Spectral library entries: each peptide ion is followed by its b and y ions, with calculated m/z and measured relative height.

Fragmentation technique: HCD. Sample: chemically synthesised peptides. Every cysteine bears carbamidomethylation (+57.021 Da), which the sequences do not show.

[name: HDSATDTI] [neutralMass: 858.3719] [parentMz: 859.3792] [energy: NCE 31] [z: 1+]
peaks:
233.150:4.0 <y2>
253.093:100.0 <b2>
340.125:32.0 <b3>
411.162:36.0 <b4>
512.210:22.0 <b5>
607.293:3.0 <y6>
627.237:61.0 <b6>
728.285:26.0 <b7>

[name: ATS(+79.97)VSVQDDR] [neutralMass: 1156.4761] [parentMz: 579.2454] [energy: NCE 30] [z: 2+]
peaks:
173.092:11.0 <b2>
175.119:25.0 <y1>
290.146:24.0 <y2>
340.090:9.0 <b3>
405.173:11.0 <y3>
533.231:34.0 <y4>
543.727:2.0 <y9²⁺>
632.300:25.0 <y5>
719.332:100.0 <y6>
818.400:21.0 <y7>
985.399:15.0 <y8>

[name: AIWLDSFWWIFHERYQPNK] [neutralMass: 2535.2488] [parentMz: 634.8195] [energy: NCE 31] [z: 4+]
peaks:
147.113:6.0 <y1>
185.128:35.0 <b2>
261.156:15.0 <y2>
358.208:45.0 <y3>
371.208:14.0 <b3>
506.593:5.0 <y11³⁺>
536.270:11.0 <y8²⁺>
568.620:6.0 <y12³⁺>
609.804:44.0 <y9²⁺>
617.642:6.0 <y13³⁺>
646.653:3.0 <y14³⁺>
666.346:49.0 <y10²⁺>
684.995:13.0 <y15³⁺>
722.690:7.0 <y16³⁺>
759.386:98.0 <y11²⁺>
805.432:11.0 <y6>
852.426:68.0 <y12²⁺>
925.960:23.0 <y13²⁺>
934.474:10.0 <y7>
969.476:36.0 <y14²⁺>
1019.499:6.0 <b8>
1026.989:100.0 <y15²⁺>
1071.533:14.0 <y8>
1083.531:35.0 <y16²⁺>
1218.601:19.0 <y9>
1331.686:6.0 <y10>

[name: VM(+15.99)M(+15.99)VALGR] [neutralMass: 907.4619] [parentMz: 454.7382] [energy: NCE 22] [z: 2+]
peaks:
175.119:3.0 <y1>
232.140:19.0 <y2>
247.111:54.0 <b2>
331.686:5.0 <y6²⁺>
345.224:13.0 <y3>
394.146:18.0 <b3>
405.204:89.0 <y7²⁺>
416.262:37.0 <y4>
493.215:10.0 <b4>
515.330:29.0 <y5>
564.252:7.0 <b5>
662.365:100.0 <y6>
677.336:5.0 <b6>
809.401:9.0 <y7>

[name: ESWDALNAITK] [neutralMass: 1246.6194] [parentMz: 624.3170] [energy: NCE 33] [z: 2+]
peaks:
147.113:24.3 <y1>
217.082:18.9 <b2>
248.160:86.5 <y2>
361.245:35.1 <y3>
432.282:35.1 <y4>
518.188:2.7 <b4>
546.325:70.3 <y5>
659.409:72.9 <y6>
730.446:75.7 <y7>
845.473:100.0 <y8>
1031.552:18.9 <y9>
1118.584:5.4 <y10>

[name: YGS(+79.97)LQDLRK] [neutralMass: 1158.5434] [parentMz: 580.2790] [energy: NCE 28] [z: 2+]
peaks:
147.113:18.0 <y1>
221.092:24.0 <b2>
303.214:10.0 <y2>
330.195:9.0 <y5²⁺>
386.737:13.0 <y6²⁺>
388.090:23.0 <b3>
416.298:80.0 <y3>
470.237:21.0 <y7²⁺>
498.747:13.0 <y8²⁺>
659.383:100.0 <y5>
744.260:10.0 <b6>
772.468:52.0 <y6>

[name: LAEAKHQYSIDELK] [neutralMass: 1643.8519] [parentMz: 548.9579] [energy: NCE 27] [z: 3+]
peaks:
147.113:9.0 <y1>
185.128:31.0 <b2>
260.197:19.0 <y2>
314.171:4.0 <b3>
385.208:2.0 <b4>
389.239:6.0 <y3>
389.714:7.0 <b7²⁺>
471.246:5.0 <b8²⁺>
498.256:2.0 <y8²⁺>
504.266:6.0 <y4>
513.303:4.0 <b5>
514.762:3.0 <b9²⁺>
566.785:13.0 <y9²⁺>
571.304:2.0 <b10²⁺>
617.350:5.0 <y5>
628.817:7.0 <b11²⁺>
630.833:8.0 <y10²⁺>
666.351:28.0 <y11²⁺>
693.338:17.0 <b12²⁺>
704.383:15.0 <y6>
730.873:99.0 <y12²⁺>
749.880:3.0 <b13²⁺>
766.391:100.0 <y13²⁺>
778.421:2.0 <b7>
867.446:14.0 <y7>
995.504:6.0 <y8>
1132.563:10.0 <y9>

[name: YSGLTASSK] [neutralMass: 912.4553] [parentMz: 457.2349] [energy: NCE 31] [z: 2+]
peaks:
147.113:12.0 <y1>
234.145:12.0 <y2>
251.103:22.0 <b2>
308.124:6.0 <b3>
321.177:27.0 <y3>
392.214:22.0 <y4>
493.262:44.0 <y5>
606.346:11.0 <y6>
663.367:92.0 <y7>
680.325:5.0 <b7>
750.399:100.0 <y8>

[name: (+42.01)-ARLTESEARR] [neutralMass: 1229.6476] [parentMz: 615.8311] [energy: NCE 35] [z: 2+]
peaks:
175.119:100.0 <y1>
270.156:14.0 <b2>
309.670:1.0 <y5²⁺>
383.240:2.0 <b3>
402.257:7.0 <y3>
481.257:2.0 <y8²⁺>
484.288:2.0 <b4>
528.775:17.0 <b9²⁺>
613.330:12.0 <b5>
618.332:4.0 <y5>
700.362:4.0 <b6>
829.405:18.0 <b7>
848.422:2.0 <y7>
900.442:5.0 <b8>
961.506:3.0 <y8>
1056.543:14.0 <b9>

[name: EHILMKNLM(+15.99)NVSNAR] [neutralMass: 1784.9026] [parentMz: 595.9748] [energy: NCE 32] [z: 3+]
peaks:
175.119:14.7 <y1>
246.156:5.3 <y2>
267.109:100.0 <b2>
360.199:6.7 <y3>
380.193:44.0 <b3>
404.193:2.7 <y7²⁺>
447.231:76.0 <y4>
460.735:1.3 <y8²⁺>
493.277:8.0 <b4>
546.299:22.7 <y5>
563.791:4.0 <b9²⁺>
581.803:30.7 <y10²⁺>
624.317:8.0 <b5>
647.324:34.7 <y11²⁺>
660.342:50.7 <y6>
703.866:52.0 <y12²⁺>
752.412:8.0 <b6>
760.408:32.0 <y13²⁺>
807.378:20.0 <y7>
866.455:2.7 <b7>
920.462:13.3 <y8>
1034.505:20.0 <y9>
1162.600:5.3 <y10>
1293.640:2.7 <y11>

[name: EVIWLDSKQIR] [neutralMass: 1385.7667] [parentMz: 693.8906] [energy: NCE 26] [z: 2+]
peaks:
175.119:7.7 <y1>
229.118:38.5 <b2>
342.202:30.8 <b3>
416.262:7.7 <y3>
523.293:69.2 <y8²⁺>
528.282:23.1 <b4>
579.835:100.0 <y9²⁺>
629.369:7.7 <y10²⁺>
631.389:23.1 <y5>
641.366:7.7 <b5>
746.416:69.2 <y6>
859.500:69.2 <y7>
1045.579:76.9 <y8>
1158.663:23.1 <y9>

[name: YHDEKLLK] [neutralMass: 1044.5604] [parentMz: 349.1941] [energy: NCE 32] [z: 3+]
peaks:
147.113:91.0 <y1>
187.144:3.0 <y3²⁺>
260.197:59.0 <y2>
301.130:100.0 <b2>
315.713:2.0 <y5²⁺>
373.226:3.0 <y6²⁺>
373.281:26.0 <y3>
393.693:2.0 <b6²⁺>
416.156:60.0 <b3>
441.756:20.0 <y7²⁺>
501.376:9.0 <y4>
545.199:16.0 <b4>
673.294:7.0 <b5>
745.445:10.0 <y6>

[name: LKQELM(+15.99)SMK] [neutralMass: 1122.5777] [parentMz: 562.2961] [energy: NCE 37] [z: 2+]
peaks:
147.113:74.2 <y1>
242.186:100.0 <b2>
278.153:25.8 <y2>
313.156:1.6 <y5²⁺>
365.185:53.2 <y3>
370.245:66.1 <b3>
499.287:14.5 <b4>
505.754:66.1 <y8²⁺>
512.221:66.1 <y4>
612.372:6.5 <b5>
625.305:61.3 <y5>
754.347:69.3 <y6>
882.406:93.6 <y7>
1010.501:8.1 <y8>

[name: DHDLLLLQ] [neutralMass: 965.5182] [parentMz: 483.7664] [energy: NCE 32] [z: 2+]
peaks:
147.076:100.0 <y1>
253.093:23.0 <b2>
260.160:26.0 <y2>
368.120:47.0 <b3>
481.204:74.0 <b4>
594.288:98.0 <b5>
707.372:68.0 <b6>
820.456:7.0 <b7>